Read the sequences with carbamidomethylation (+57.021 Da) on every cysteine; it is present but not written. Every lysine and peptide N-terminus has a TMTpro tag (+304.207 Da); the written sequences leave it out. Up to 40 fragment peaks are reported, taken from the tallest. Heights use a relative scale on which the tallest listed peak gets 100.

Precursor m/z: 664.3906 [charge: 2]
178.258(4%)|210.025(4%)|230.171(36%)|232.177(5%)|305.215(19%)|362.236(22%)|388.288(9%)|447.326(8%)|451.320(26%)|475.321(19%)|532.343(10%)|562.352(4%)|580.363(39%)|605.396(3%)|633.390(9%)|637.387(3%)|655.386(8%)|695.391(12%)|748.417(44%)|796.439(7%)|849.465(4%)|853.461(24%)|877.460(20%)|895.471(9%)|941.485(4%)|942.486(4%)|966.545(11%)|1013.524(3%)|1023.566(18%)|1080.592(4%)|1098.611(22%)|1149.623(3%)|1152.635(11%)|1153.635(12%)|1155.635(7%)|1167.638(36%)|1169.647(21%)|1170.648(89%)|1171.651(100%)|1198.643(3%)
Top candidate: GIGTDEK - low, 60%; GLGTDEK - very low, 35%
These differ only by I and L, which have the same mass.
Ions assigned (first sequence):
178.258(4%) unknown|210.025(4%) unknown|230.171(36%) unknown|232.177(5%) unknown|305.215(19%) intact tag|362.236(22%) b1|388.288(9%) unknown|447.326(8%) a2|451.320(26%) y1|475.321(19%) b2|532.343(10%) b3|562.352(4%) y2-H2O|580.363(39%) y2|605.396(3%) a4|633.390(9%) b4|637.387(3%) unknown|655.386(8%) prec-H2O^2|695.391(12%) y3|748.417(44%) b5|796.439(7%) y4|849.465(4%) a6|853.461(24%) y5|877.460(20%) b6|895.471(9%) unknown|941.485(4%) unknown|942.486(4%) unknown|966.545(11%) y6|1013.524(3%) unknown|1023.566(18%) unknown|1080.592(4%) unknown|1098.611(22%) unknown|1149.623(3%) unknown|1152.635(11%) unknown|1153.635(12%) unknown|1155.635(7%) unknown|1167.638(36%) unknown|1169.647(21%) unknown|1170.648(89%) unknown|1171.651(100%) unknown|1198.643(3%) unknown

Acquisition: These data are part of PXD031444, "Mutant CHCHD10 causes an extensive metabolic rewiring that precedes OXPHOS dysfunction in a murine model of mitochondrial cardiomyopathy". Sample from Mus musculus. Sample conditions: material: heart. Protease for the digest: trypsin. Recorded with HCD fragmentation (instrument: Orbitrap Fusion Lumos).